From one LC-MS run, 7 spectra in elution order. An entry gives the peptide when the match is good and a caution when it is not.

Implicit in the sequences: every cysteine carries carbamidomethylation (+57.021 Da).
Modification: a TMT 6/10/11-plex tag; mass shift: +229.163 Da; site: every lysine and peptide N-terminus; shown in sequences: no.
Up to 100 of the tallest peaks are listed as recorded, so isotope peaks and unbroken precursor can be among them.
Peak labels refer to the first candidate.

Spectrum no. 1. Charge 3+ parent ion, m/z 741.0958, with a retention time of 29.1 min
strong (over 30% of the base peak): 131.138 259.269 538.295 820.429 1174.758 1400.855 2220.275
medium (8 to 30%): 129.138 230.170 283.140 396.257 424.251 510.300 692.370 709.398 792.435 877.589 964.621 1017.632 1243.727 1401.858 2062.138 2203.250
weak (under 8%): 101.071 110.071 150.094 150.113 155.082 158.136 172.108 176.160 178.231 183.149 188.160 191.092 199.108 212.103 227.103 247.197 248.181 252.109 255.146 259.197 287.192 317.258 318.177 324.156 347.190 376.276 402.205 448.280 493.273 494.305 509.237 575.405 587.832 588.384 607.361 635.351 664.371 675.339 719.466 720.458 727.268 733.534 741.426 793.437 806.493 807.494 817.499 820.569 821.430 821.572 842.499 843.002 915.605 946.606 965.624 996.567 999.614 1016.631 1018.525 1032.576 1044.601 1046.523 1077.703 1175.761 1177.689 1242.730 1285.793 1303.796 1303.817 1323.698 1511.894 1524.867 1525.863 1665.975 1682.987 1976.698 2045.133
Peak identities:
376.276 → y1
733.534 → y2
820.569 → y3
877.589 → y4
964.621 → y5
1077.703 → y6
1174.758 → y7
1303.796 → y8
1400.855 → y9
1682.987 → y12
287.192 → b1
424.251 → b2
538.295 → b3
635.351 → b4
318.177 → b4²⁺
692.370 → b5
820.429 → b6
1046.523 → b8
946.606 → y5-H2O
1285.793 → y8-H2O
1511.894 → y10-NH3
1665.975 → y12-NH3
675.339 → b5-NH3
402.205 → b6-NH3²⁺
259.197 → a1
396.257 → a2
510.300 → a3
664.371 → a5
792.435 → a6
1018.525 → a8
2220.275 → prec
155.082 → int PG
199.108 → int PE-CO
212.103 → int NP
227.103 → int PE
252.109 → int HN
283.140 → int PGQ
324.156 → int PEP
509.237 → int PGQPE
101.071 → imm. Q
110.071 → imm. H
230.170 → whole tag
129.138 → reporter
131.138 → reporter
793.437 → a6 isotope
821.430 → b6 isotope
821.572 → y3 isotope
965.624 → y5 isotope
1175.761 → y7 isotope
1401.858 → y9 isotope
Matches:
  GHNPGQPEPLSGSKK picked at isotope +1 [firm]
Share of listed intensity explained: 66%

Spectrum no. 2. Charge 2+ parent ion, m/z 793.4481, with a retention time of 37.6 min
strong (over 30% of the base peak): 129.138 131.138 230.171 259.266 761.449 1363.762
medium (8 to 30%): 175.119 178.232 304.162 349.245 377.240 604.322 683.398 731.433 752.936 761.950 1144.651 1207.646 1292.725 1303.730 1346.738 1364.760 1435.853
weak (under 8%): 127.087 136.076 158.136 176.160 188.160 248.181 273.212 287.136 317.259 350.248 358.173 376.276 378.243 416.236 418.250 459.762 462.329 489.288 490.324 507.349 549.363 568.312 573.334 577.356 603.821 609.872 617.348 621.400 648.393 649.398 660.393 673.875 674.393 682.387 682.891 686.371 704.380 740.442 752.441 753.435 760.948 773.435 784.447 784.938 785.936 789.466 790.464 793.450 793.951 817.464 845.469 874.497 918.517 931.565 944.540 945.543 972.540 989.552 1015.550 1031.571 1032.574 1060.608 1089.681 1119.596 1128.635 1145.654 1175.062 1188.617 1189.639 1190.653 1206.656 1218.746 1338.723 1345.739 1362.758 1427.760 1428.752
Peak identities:
175.119 → y1
304.162 → y2
377.240 → b1
490.324 → b2
577.356 → b3
648.393 → b4
287.136 → y2-NH3
773.435 → y4-NH3
944.540 → y6-CH4SO
1031.571 → y7-CH4SO
1144.651 → y8-CH4SO
731.433 → b5-CH4SO
349.245 → a1
462.329 → a2
549.363 → a3
760.948 → prec-CH4SO²⁺
230.171 → whole tag
129.138 → reporter
131.138 → reporter
350.248 → a1 isotope
378.243 → b1 isotope
649.398 → b4 isotope
761.449 → prec-CH4SO²⁺ isotope
761.950 → prec-CH4SO²⁺ 2nd isotope
945.543 → y6-CH4SO isotope
1032.574 → y7-CH4SO isotope
1145.654 → y8-CH4SO isotope
Matches:
  FISAM(ox)KEER picked at isotope +1 [good]
Share of listed intensity explained: 42%

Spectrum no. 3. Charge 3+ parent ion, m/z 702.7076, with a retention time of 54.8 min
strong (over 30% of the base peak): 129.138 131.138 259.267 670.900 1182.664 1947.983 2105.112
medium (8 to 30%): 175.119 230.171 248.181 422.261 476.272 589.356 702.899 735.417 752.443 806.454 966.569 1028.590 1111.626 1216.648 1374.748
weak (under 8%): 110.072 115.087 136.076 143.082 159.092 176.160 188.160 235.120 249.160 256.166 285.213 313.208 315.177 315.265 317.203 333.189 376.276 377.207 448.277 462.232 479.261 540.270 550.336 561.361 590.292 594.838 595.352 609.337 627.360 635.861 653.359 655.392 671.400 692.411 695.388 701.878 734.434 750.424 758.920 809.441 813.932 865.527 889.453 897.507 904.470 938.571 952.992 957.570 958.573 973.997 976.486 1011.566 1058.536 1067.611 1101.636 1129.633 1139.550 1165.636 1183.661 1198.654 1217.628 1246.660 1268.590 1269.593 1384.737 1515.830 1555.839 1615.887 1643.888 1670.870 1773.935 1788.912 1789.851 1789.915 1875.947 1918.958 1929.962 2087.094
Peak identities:
175.119 → y1
333.189 → y3
462.232 → y4
590.292 → y5
889.453 → y7
976.486 → y8
1139.550 → y9
1268.590 → y10
1788.912 → y12
317.203 → b1
966.569 → b4
1129.633 → b5
1515.830 → b8
1643.888 → b9
315.177 → y3-H2O
1111.626 → b5-H2O
1198.654 → b6-H2O
1384.737 → b7-H2O
813.932 → b9-NH3²⁺
938.571 → a4
1101.636 → a5
1615.887 → a9
2105.112 → prec
136.076 → imm. Y
159.092 → imm. W
230.171 → whole tag
129.138 → reporter
131.138 → reporter
1269.593 → y10 isotope
1789.915 → y12 isotope
Matches:
  SYKEYSWLQESAR picked at isotope +1 [good]
Share of listed intensity explained: 30%

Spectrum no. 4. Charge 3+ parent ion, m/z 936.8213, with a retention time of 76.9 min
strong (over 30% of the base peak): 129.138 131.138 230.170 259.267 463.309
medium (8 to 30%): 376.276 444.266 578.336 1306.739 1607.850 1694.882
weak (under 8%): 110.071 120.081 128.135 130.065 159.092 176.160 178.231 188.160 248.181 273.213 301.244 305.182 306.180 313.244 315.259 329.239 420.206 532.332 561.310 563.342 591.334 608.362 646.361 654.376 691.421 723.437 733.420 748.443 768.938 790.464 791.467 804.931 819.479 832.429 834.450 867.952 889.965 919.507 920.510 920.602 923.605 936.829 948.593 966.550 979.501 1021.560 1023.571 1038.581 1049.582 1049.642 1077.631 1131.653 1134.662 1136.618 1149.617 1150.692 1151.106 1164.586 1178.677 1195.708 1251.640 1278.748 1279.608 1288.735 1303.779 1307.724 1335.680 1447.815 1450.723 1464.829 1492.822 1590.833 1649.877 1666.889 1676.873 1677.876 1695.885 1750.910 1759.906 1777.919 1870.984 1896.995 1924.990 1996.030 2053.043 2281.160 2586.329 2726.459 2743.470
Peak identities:
376.276 → y1
463.309 → y2
578.336 → y3
691.421 → y4
748.443 → y5
819.479 → y6
966.550 → y7
329.239 → b1
444.266 → b2
591.334 → b3
948.593 → b4
1077.631 → b5
1178.677 → b6
1306.739 → b7
1492.822 → b8
1607.850 → b9
1694.882 → b10
561.310 → y3-NH3
1049.582 → y8-CH4SO
1136.618 → y9-CH4SO
1251.640 → y10-CH4SO
1288.735 → b7-H2O
1590.833 → b9-NH3
1676.873 → b10-H2O
1777.919 → b11-CH4SO
1924.990 → b12-CH4SO
1996.030 → b13-CH4SO
2053.043 → b14-CH4SO
2281.160 → b16-CH4SO
301.244 → a1
563.342 → a3
920.602 → a4
1049.642 → a5
1150.692 → a6
1278.748 → a7
1464.829 → a8
1666.889 → a10
120.081 → imm. F
159.092 → imm. W
230.170 → whole tag
128.135 → reporter
129.138 → reporter
131.138 → reporter
1677.876 → b10-H2O isotope
1695.885 → b10 isotope
Matches:
  VDFKETQWDSM(ox)FAGLN(deam)SK picked at isotope +1 [good]
Share of listed intensity explained: 63%

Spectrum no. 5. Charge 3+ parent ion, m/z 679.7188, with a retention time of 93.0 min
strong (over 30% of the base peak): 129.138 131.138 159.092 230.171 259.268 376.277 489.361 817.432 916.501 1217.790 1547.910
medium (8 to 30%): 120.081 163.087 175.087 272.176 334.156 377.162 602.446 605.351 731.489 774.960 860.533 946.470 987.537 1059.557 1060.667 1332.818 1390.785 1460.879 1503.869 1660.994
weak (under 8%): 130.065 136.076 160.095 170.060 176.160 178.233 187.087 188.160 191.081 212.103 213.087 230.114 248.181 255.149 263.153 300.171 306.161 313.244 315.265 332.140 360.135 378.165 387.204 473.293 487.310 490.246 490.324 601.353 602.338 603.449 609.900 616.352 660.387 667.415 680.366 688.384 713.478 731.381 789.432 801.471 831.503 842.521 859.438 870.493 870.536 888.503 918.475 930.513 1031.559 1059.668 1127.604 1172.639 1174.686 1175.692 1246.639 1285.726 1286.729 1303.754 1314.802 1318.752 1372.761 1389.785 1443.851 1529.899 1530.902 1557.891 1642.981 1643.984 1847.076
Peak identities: no assignments
Matches: not identified

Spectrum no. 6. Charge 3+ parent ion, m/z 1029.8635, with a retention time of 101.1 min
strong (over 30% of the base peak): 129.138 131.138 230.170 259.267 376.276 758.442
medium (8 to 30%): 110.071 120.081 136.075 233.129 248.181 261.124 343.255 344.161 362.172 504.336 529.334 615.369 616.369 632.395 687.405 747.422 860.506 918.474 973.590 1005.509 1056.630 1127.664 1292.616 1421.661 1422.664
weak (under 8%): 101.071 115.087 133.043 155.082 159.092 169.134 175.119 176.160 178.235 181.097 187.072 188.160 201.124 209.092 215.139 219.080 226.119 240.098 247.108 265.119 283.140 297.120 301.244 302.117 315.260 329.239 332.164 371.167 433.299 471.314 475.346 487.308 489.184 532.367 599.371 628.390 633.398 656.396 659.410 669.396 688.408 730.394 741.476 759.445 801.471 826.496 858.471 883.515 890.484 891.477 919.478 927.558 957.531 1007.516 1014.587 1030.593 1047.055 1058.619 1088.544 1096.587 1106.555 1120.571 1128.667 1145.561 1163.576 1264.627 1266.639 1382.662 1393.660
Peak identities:
376.276 → y1
504.336 → y2
632.395 → y3
747.422 → y4
860.506 → y5
973.590 → y6
343.255 → b1
529.334 → b2
616.369 → b3
687.405 → b4
758.442 → b5
918.474 → b6
1005.509 → b7
1106.555 → b8
1163.576 → b9
1292.616 → b10
1421.661 → b11
487.308 → y2-NH3
615.369 → y3-NH3
730.394 → y4-NH3
1056.630 → y7-CH4SO
1127.664 → y8-CH4SO
669.396 → b4-H2O
1088.544 → b8-H2O
1145.561 → b9-H2O
315.260 → a1
659.410 → a4
890.484 → a6
1264.627 → a10
1393.660 → a11
187.072 → int GE
215.139 → int TL
219.080 → int AM(ox)
233.129 → int PY-CO
247.108 → int YT-H2O
261.124 → int PY
265.119 → int YT
332.164 → int LAM(ox)
344.161 → int PYT-H2O
362.172 → int PYT
101.071 → imm. Q
133.043 → imm. C(cam)
136.075 → imm. Y
159.092 → imm. W
230.170 → whole tag
129.138 → reporter
131.138 → reporter
633.398 → y3 isotope
688.408 → b4 isotope
759.445 → b5 isotope
919.478 → b6 isotope
1128.667 → y8-CH4SO isotope
1422.664 → b11 isotope
Matches:
  IWSAACSTGEEPYTLAM(ox)LLDQQK picked at isotope +1 [firm]
Share of listed intensity explained: 69%

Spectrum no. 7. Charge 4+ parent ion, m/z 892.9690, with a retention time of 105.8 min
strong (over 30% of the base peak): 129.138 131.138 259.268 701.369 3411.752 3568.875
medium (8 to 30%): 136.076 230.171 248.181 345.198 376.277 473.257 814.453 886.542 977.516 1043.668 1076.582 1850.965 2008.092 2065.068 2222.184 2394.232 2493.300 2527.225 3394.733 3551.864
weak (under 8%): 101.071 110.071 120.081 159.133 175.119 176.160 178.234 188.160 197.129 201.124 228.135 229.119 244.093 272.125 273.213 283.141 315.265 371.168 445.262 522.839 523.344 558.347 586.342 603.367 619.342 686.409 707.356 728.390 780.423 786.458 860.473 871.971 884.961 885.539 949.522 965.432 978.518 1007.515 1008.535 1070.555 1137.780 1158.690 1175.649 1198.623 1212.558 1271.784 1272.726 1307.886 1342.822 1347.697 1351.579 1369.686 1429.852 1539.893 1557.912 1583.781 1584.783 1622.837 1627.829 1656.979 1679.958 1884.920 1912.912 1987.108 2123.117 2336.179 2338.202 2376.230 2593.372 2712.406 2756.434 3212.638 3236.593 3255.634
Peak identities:
376.277 → y1
523.344 → y2
686.409 → y3
1043.668 → y4
1158.690 → y5
1271.784 → y6
1342.822 → y7
1429.852 → y8
1557.912 → y9
1656.979 → y10
2123.117 → y14
2222.184 → y15
2394.232 → y17
2493.300 → y18
345.198 → b1
473.257 → b2
586.342 → b3
701.369 → b4
814.453 → b5
977.516 → b6
1076.582 → b7
1175.649 → b8
1347.697 → b10
1583.781 → b12
1912.912 → b15
1539.893 → y9-H2O
2376.230 → y17-H2O
445.262 → a2
558.347 → a3
786.458 → a5
949.522 → a6
1884.920 → a15
3568.875 → prec
272.125 → int VGD
101.071 → imm. Q
120.081 → imm. F
136.076 → imm. Y
230.171 → whole tag
129.138 → reporter
131.138 → reporter
978.518 → b6 isotope
1584.783 → b12 isotope
Matches:
  DQLDLYVVGDVDSNQVQSAIDKYFK with a sodium ion in place of a proton (+21.982 Da) (unlocalised) [good]

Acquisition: Species: Bacillus subtilis PY79. Recorded for this sample: strain: PY79; material: mature spores; extract: high pH reversed-phase peptide fraction; fraction: 5. The enzyme used for digestion was trypsin. The instrument was Orbitrap Fusion.